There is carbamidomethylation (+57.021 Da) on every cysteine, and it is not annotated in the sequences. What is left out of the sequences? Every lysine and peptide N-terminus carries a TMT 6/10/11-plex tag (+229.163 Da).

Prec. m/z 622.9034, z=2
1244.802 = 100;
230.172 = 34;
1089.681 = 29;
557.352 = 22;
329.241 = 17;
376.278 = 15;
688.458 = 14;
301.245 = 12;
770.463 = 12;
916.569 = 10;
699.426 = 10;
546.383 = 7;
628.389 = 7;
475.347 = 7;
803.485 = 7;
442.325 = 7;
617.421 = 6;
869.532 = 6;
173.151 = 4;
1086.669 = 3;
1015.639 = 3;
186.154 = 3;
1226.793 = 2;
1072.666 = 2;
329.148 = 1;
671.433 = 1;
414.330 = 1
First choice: VLDAAAVK, 99%
Modifications: only the fixed ones
Formula: C51[13C]8H103N11[15N]2O15
Mass error: +1.3 ppm
Bonds covered: 7 of 7
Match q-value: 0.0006
Source protein: Large ribosomal subunit protein uL10 (rplJ, Q0K604)
Taxon: Cupriavidus necator
Precursor neutral mass: 1243.792 Da
Ions assigned: parent 1244.802, tag ion 230.172, b3 557.352, b1 329.241, y1 376.278, y5 688.458, a1 301.245, b6 770.463, y7 916.569, b5 699.426, y3 546.383, b4 628.389, y2 475.347, y6 803.485, b2 442.325, y4 617.421, b7 869.532, DAAA internal 329.148, y5-17 671.433, a2 414.330

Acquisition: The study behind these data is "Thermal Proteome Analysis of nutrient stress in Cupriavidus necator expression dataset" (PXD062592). Organism: Cupriavidus necator H16. Conditions of this sample: strain: H16; material: cells. Proteins were digested with trypsin. Data acquired on Q Exactive. Peaks come from MaxQuant's processed lists, in which most multiply charged fragments are given as 1+.